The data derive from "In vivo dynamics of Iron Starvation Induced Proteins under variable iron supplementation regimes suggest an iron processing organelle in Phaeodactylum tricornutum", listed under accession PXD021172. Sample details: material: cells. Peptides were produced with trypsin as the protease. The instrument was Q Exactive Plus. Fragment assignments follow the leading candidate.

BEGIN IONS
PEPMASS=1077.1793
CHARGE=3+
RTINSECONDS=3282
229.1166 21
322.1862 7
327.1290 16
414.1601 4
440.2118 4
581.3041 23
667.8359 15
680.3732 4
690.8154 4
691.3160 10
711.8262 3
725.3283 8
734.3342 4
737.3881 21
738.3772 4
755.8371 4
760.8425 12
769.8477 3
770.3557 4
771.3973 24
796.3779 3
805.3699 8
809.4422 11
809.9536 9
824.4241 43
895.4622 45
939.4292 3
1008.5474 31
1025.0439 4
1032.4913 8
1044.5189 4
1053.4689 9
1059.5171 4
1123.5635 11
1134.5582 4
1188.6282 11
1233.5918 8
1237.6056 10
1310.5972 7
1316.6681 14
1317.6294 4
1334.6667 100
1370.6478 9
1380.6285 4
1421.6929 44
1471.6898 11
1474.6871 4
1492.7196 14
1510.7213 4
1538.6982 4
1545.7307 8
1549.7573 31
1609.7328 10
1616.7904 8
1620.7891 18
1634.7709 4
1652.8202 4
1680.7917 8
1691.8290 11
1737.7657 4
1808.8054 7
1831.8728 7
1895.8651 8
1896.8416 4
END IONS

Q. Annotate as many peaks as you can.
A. 1334.6667 y13, 895.4622 y9, 1421.6929 y14, 824.4241 y8, 1549.7573 y16, 1008.5474 y10, 771.3973 b7, 581.3041 y5, 737.3881 y7, 229.1166 b2, 1620.7891 y17, 327.1290 int(PND), 667.8359 y13 2+, 1492.7196 y15, 1316.6681 y13-H2O, 760.8425 b14-H2O 2+, 1691.8290 y18, 1123.5635 y11, 1237.6056 y12, 1609.7328 b15, 1233.5918 b11, 1895.8651 b19, 1545.7307 b15-CH4SO, 725.3283 b13-H2O 2+, 805.3699 b15 2+, 1680.7917 b16, 1831.8728 y20-H2O, 1808.8054 b18, 322.1862 y2, 770.3557 b14 2+ M+1, 1538.6982 b14, 414.1601 int(SPND), 440.2118 int(PNDL), 1474.6871 b14-CH4SO, 690.8154 b12 2+, 1380.6285 b12, 680.3732 y6, 1737.7657 b17, 1317.6294 y13-NH3, 734.3342 b13 2+, 939.4292 b19-H2O 2+, 769.8477 b14 2+, 796.3779 b15-H2O 2+

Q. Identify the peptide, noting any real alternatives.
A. VEVDTARPM(ox)FAM(ox)SAAAGASPNDLASGVSATFR
Confidence: high

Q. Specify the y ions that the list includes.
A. y2, y5, y6, y7, y8, y9, y10, y11, y12, y13, y14, y15, y16, y17 and y18.

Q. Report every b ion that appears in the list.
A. b2, b7, b11, b12, b13, b14, b15, b16, b17, b18 and b19.